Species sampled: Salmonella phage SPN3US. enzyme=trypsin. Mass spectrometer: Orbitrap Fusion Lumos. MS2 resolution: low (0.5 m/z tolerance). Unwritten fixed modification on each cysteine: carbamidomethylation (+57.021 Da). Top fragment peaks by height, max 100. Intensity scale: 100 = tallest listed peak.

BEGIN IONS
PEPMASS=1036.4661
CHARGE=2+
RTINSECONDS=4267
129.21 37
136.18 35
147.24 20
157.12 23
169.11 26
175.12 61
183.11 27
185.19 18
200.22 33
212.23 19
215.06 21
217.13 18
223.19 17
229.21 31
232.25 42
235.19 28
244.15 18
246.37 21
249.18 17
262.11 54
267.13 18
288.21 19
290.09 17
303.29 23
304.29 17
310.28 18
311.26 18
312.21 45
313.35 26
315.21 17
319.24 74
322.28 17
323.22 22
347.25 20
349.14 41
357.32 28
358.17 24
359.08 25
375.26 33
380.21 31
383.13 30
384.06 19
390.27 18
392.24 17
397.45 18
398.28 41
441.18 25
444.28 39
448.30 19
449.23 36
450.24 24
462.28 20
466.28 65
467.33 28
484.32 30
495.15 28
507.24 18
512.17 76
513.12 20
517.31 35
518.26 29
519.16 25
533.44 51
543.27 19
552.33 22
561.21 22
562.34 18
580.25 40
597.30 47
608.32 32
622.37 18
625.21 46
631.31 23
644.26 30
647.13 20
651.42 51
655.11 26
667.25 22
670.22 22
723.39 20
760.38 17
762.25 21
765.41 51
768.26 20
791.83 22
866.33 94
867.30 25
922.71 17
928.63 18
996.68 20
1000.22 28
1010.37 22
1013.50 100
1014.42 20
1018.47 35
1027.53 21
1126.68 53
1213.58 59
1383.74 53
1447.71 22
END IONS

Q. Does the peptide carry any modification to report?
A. Yes, oxidation on M3 and oxidation on M7.

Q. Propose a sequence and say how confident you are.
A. YSM[Oxidation]NISM[Oxidation]SLFTNGQFSGR [near certain]

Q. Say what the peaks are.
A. 1013.50 y9; 866.33 y8; 512.17 b4; 319.24 y3; 466.28 y4; 175.12 y1; 1213.58 y11; 1126.68 y10; 765.41 y7; 651.42 y6; 625.21 b5; 232.25 y2; 398.28 b3; 608.32 b5-NH3; 380.21 b3-H2O; 484.32 a4; 495.15 b4-NH3; 467.33 y4 iso1; 867.30 y8 iso1; 157.12 y1-H2O; 1447.71 y13; 215.06 y2-NH3; 1027.53 prec-H2O++; 1014.42 y9 iso1; 513.12 b4 iso1; 448.30 y4-H2O; 507.24 y9++; 223.19 a2

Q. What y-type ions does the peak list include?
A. y1, y2, y3, y4, y6, y7, y8, y9, y10, y11 and y13.

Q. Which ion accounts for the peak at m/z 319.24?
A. The peak at m/z 319.24 is the ion y3, which here means the last 3 residues (SGR), charge 1+.

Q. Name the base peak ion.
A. For m/z 1013.50, the assignment is y9: the last 9 residues (FTNGQFSGR), charge 1+.